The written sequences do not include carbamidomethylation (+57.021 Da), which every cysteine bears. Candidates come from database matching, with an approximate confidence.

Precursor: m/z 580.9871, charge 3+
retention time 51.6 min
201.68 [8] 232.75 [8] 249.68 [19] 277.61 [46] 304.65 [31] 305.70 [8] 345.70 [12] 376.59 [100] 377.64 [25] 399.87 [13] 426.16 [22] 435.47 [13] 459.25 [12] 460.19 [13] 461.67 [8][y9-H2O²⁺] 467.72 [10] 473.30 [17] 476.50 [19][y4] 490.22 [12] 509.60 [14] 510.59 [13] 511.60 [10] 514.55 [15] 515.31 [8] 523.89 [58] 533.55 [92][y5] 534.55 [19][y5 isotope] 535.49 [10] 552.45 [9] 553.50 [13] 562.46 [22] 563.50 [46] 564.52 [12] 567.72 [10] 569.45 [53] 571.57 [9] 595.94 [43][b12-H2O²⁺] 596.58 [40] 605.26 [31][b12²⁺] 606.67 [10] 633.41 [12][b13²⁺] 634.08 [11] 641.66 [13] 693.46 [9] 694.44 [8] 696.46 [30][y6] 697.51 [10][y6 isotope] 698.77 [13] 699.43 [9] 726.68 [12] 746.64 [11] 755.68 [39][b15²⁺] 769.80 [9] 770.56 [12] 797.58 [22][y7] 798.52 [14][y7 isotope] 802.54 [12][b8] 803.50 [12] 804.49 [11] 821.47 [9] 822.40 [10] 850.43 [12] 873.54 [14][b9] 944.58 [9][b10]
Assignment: KGVLLSFGAATYGMLGR [very strong, 99%]
Theoretical neutral mass: 1739.9393 Da | Precursor mass error: +0.1 ppm | Share of listed intensity explained: 30% | Bonds covered: 7 of 16 | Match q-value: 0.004 | Protein: RCC1-like domain-containing protein (CHLRE_12g498450v5, A8JGJ7) | Residues: 401-417 | Taxon: Chlamydomonas reinhardtii

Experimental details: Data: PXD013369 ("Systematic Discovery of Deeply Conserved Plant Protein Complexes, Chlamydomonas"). Sample from Chlamydomonas reinhardtii. Sample conditions: run type: fraction series; material: whole cells; fraction: 50. Enzymatic digestion was performed using trypsin. Spectra were acquired by CID fragmentation. MS2 resolution: low (0.5 m/z tolerance).